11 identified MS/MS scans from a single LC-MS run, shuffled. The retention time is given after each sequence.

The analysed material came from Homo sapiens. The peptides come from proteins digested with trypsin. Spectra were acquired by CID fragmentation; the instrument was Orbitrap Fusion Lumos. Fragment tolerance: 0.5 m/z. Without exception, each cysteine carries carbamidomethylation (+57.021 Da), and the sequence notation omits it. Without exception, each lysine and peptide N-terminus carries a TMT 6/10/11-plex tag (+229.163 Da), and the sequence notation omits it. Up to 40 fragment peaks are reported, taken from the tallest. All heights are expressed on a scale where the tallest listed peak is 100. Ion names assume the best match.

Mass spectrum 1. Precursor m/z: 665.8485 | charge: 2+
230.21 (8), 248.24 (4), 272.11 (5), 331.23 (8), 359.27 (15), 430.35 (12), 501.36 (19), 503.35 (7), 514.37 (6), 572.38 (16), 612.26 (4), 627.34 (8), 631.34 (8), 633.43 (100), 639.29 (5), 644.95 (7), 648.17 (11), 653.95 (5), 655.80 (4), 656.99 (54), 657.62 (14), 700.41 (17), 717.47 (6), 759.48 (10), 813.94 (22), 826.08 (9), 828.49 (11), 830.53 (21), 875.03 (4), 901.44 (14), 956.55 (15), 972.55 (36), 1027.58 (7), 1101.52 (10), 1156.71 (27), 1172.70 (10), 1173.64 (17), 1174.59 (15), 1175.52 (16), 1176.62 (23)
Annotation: {"331.23": "a1", "359.27": "b1", "430.35": "b2", "501.36": "b3", "503.35": "y4", "572.38": "b4", "631.34": "y5", "656.99": "precursor-H2O(2+)", "700.41": "b5", "759.48": "y6", "828.49": "b6", "830.53": "y7", "901.44": "y8", "956.55": "b7", "972.55": "y9", "1027.58": "b8", "1156.71": "b9"}
Likeliest peptide: EAAAQQQAER
Posterior probability: 99%
Elution time: 17.6 minutes

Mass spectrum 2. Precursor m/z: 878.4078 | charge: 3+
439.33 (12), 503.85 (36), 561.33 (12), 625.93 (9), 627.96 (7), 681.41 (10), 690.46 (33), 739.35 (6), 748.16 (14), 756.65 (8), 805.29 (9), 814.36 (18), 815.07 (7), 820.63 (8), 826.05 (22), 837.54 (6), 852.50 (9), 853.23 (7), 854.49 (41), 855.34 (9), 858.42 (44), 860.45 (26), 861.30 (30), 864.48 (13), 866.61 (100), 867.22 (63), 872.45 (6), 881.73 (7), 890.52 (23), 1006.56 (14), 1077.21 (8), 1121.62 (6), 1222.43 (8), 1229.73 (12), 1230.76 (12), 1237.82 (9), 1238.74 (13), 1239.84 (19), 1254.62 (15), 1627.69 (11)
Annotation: {"439.33": "y5(2+)", "503.85": "y6(2+)", "561.33": "y7(2+) or b8-H2O(2+)", "625.93": "y8(2+)", "627.96": "b9(2+)", "681.41": "y9-H2O(2+) or b15(3+)", "690.46": "y9(2+)", "739.35": "b5", "748.16": "y10(2+) or b11-H2O(2+)", "756.65": "b11(2+)", "805.29": "b12-H2O(2+)", "814.36": "b12(2+)", "826.05": "y11(2+)", "854.49": "b6", "855.34": "b6 13C", "860.45": "y5-NH3", "872.45": "precursor-H2O(3+)", "890.52": "y12(2+)", "1006.56": "y6", "1121.62": "y7", "1254.62": "b9", "1627.69": "b12"}
Likeliest peptide: NHSGNDERDEEDEERESK
Posterior probability: 99%
Elution time: 19.3 minutes

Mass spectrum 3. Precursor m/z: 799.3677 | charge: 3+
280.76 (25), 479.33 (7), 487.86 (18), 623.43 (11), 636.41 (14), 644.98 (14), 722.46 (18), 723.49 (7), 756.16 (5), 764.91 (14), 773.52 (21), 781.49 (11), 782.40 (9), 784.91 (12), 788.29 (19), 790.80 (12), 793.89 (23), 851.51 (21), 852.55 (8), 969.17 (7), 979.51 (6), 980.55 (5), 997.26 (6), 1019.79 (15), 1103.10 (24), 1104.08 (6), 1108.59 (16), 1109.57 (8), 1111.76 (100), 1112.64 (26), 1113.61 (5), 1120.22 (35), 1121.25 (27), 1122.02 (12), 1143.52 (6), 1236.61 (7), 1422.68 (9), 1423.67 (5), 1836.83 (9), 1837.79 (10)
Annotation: {"280.76": "y4(2+)", "487.86": "y8(2+)", "623.43": "b3", "644.98": "y11(2+)", "722.46": "b4", "723.49": "b4 13C", "773.52": "y13(2+)", "851.51": "b5", "852.55": "b5 13C", "969.17": "y16(2+)", "979.51": "b6", "997.26": "b15(2+)", "1019.79": "y17(2+)", "1108.59": "b7", "1109.57": "b7 13C", "1111.76": "b17(2+)", "1143.52": "y10-NH3", "1236.61": "b8", "1422.68": "b10", "1423.67": "b10 13C", "1836.83": "b14", "1837.79": "b14 13C"}
Likeliest peptide: ETYVEQEQGENANDRNDR
Posterior probability: 99%
Elution time: 33.7 minutes

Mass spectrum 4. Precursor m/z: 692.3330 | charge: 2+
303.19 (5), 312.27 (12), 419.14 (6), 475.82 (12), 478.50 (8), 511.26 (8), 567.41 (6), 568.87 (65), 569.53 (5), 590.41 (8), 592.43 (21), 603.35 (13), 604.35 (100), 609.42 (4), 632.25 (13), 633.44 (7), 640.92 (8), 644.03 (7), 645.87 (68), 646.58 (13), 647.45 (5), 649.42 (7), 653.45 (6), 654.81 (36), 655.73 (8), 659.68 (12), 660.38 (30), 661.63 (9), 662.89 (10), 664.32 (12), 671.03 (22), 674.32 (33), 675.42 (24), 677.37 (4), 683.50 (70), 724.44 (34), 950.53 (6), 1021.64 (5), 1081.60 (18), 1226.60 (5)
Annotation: {"475.82": "b6(2+)", "511.26": "b7(2+)", "568.87": "b8(2+)", "604.35": "b9(2+)", "609.42": "b3", "654.81": "b10(2+)", "660.38": "y7", "683.50": "precursor-H2O(2+)", "724.44": "b4", "950.53": "b6", "1021.64": "b7"}
Likeliest peptide: LEHDPEADATG
Posterior probability: 99%
Elution time: 38.6 minutes

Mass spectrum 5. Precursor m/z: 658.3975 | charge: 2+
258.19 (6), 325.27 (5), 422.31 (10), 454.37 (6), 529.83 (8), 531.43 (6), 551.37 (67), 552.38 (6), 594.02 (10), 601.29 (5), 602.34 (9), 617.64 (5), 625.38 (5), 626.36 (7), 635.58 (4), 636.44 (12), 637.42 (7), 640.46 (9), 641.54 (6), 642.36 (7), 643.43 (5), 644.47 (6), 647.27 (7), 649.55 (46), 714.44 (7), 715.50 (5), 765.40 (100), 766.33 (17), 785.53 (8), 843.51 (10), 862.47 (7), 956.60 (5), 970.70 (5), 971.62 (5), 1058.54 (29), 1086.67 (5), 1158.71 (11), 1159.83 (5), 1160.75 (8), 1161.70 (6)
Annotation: {"531.43": "b3", "601.29": "y5", "602.34": "b4", "649.55": "precursor-H2O(2+)", "714.44": "y6", "785.53": "y7", "843.51": "b6", "956.60": "b7"}
Likeliest peptide: STLALQLGQR
Posterior probability: 99%
Elution time: 79.7 minutes

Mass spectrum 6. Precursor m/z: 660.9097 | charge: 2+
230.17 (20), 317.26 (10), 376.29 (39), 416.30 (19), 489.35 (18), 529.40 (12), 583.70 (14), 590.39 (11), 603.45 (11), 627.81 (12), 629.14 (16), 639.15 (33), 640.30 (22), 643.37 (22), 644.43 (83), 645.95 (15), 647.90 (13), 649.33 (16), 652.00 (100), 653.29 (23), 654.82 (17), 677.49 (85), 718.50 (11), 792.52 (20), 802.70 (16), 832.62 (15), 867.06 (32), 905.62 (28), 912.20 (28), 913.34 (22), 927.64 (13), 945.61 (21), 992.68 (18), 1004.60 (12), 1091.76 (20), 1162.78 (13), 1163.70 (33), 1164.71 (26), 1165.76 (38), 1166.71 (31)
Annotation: {"317.26": "b1", "376.29": "y1", "416.30": "b2", "489.35": "y2", "529.40": "b3", "590.39": "y3", "644.43": "b4", "652.00": "precursor-H2O(2+)", "677.49": "y4", "792.52": "y5", "832.62": "b6", "905.62": "y6", "927.64": "b7-H2O", "945.61": "b7", "1004.60": "y7"}
Likeliest peptide: SVLDSTLK
Posterior probability: 99%
Elution time: 83.4 minutes

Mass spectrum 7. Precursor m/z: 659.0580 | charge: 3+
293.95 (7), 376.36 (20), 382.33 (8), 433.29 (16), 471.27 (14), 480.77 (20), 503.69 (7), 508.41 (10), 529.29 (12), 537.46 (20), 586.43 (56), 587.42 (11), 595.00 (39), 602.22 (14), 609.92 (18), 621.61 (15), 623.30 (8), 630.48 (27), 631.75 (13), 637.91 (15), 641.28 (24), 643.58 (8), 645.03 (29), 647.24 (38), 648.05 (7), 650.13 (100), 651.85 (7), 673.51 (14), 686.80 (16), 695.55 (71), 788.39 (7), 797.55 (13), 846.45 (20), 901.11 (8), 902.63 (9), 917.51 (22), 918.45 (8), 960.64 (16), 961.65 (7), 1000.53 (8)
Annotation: {"293.95": "y3(2+)", "376.36": "y1", "382.33": "b2-H2O", "480.77": "b7(2+)", "508.41": "y7(2+)", "537.46": "b8(2+)", "586.43": "y3", "587.42": "y3 13C", "651.85": "b10(2+)", "673.51": "y4", "695.55": "b11(2+)", "797.55": "b6", "902.63": "y6", "960.64": "b7", "961.65": "b7 13C"}
Likeliest peptide: GLIGNLYLNDSPLK
Posterior probability: 99%
Elution time: 128.1 minutes

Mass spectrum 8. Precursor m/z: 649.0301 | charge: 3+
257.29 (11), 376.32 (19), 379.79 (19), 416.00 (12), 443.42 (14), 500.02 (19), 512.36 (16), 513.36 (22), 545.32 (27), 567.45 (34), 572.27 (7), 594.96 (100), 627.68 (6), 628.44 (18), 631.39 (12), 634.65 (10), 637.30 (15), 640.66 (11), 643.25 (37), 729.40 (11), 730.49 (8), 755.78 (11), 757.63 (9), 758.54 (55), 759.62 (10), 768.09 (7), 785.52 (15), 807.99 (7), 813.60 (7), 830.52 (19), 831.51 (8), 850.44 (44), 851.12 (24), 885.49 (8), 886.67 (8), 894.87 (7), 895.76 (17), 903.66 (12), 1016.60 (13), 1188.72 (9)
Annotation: {"257.29": "y2(2+)", "376.32": "y1", "416.00": "y5(2+)", "500.02": "b6-H2O(2+)", "513.36": "y2", "572.27": "y8(2+)", "628.44": "y3", "643.25": "precursor-H2O(3+)", "729.40": "y4", "768.09": "y11-H2O(2+)", "785.52": "b11(2+)", "813.60": "y5-NH3", "830.52": "y5", "831.51": "y5 13C", "885.49": "b5-H2O", "903.66": "b5", "1016.60": "b6"}
Likeliest peptide: YVYFTIVTTDHK
Posterior probability: 99%
Elution time: 114.3 minutes

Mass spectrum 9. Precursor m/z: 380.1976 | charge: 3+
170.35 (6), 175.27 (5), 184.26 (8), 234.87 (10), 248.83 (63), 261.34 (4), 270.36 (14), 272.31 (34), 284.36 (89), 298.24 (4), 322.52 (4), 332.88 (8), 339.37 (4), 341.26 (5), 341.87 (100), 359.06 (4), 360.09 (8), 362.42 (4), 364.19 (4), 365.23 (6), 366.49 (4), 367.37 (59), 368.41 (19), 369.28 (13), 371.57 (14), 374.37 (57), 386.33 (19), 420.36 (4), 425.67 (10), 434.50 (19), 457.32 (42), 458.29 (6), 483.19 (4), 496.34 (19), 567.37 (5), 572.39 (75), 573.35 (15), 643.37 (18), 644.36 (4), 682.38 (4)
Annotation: {"175.27": "y1", "184.26": "b1(2+)", "248.83": "b2(2+)", "272.31": "y2", "284.36": "b3(2+)", "332.88": "b4-H2O(2+)", "339.37": "a1", "341.87": "b4(2+)", "367.37": "b1", "368.41": "b1 13C", "374.37": "precursor-H2O(3+)", "386.33": "y3", "434.50": "b6(2+)", "457.32": "y4", "458.29": "y4 13C", "496.34": "b2", "567.37": "b3", "572.39": "y5", "573.35": "y5 13C", "643.37": "y6", "644.36": "y6 13C", "682.38": "b4"}
Likeliest peptide: HEADANPR
Posterior probability: 99%
Elution time: 10.9 minutes

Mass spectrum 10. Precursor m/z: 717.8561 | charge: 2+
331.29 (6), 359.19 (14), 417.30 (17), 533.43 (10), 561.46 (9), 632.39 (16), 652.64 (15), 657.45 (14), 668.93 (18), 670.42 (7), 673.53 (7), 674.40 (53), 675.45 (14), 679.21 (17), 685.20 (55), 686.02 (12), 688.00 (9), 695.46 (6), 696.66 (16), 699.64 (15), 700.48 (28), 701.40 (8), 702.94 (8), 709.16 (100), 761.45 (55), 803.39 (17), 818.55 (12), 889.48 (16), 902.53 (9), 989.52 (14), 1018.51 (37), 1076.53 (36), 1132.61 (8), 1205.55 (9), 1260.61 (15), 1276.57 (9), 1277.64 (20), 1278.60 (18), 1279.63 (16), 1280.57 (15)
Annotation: {"331.29": "a1", "359.19": "b1", "417.30": "y3", "533.43": "b3", "632.39": "b4", "674.40": "y6", "675.45": "y6 13C", "709.16": "precursor-H2O(2+)", "761.45": "b5", "803.39": "y7", "818.55": "b6", "889.48": "b7", "902.53": "y8", "989.52": "y9", "1018.51": "b8", "1076.53": "y10", "1132.61": "b9", "1260.61": "b10"}
Likeliest peptide: ESSVEGAENQR
Posterior probability: 99%
Elution time: 25.9 minutes

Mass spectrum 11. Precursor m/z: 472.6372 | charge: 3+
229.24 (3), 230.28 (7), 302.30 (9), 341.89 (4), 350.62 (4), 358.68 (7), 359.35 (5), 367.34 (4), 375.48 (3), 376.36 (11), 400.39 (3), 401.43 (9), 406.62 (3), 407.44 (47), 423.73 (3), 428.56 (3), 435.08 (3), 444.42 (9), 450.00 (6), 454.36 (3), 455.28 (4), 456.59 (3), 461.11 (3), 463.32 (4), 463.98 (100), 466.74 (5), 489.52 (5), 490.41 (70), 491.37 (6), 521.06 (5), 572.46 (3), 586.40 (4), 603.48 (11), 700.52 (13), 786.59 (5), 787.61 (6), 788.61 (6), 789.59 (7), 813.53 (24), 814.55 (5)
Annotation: {"302.30": "y3(2+)", "376.36": "y1", "407.44": "b5(2+)", "454.36": "b2-NH3", "463.98": "b6(2+)", "490.41": "y2", "491.37": "y2 13C", "572.46": "b3", "586.40": "y3-NH3", "603.48": "y3", "700.52": "b4", "813.53": "b5", "814.55": "b5 13C"}
Likeliest peptide: QLTQLINK
Posterior probability: 99%
Elution time: 100.5 minutes